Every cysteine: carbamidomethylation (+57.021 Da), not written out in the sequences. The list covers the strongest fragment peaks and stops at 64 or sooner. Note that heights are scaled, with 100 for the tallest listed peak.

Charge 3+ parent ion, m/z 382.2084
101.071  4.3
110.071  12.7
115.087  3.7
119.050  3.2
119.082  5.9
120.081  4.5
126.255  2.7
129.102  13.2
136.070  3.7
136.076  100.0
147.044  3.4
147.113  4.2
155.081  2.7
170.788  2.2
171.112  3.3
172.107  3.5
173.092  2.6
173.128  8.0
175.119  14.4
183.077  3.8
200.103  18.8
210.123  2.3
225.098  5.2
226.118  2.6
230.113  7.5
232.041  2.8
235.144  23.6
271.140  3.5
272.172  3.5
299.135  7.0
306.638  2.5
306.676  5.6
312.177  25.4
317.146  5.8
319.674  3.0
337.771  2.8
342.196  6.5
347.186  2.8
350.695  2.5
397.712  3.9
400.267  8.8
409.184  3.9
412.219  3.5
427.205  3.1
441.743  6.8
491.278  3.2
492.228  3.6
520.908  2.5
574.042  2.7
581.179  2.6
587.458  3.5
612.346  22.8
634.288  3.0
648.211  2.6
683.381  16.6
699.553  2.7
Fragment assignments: 175.119 [y1 +R], 272.172 [y2 +P], 400.267 [y3 +K], 612.346 [y5 +PD], 306.676 [y5²⁺], 683.381 [y6 +A], 342.196 [y6²⁺], 441.743 [y8²⁺ +AQ], 491.278 [y9²⁺ +V], 397.712 [y7-NH3²⁺], 235.144 [a2], 171.112 [int VA], 172.107 [int AQ-CO], 200.103 [int AQ], 271.140 [int AQA], 412.219 [int APDK], 101.071 [imm. Q], 136.076 [imm. Y]
ID: YVAQAPDKPR [near certain, 99%]
Mods: none | Calculated monoisotopic mass: 1143.6037 Da | Matched intensity: 59% | Cleavages seen: 7 of 9 | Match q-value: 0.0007 | Order not shown by the fragments: A3-Q4, P6-D7

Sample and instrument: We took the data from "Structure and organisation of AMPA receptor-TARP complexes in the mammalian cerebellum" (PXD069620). Source species: Sus scrofa domesticus. Recorded for this sample: material: cerebellar synaptosome AMPA receptor complexes; treatment: GluA4 nanobody (Nb74) pull-down. The enzyme used for digestion was trypsin. How were the spectra acquired? On Q Exactive Plus, using HCD.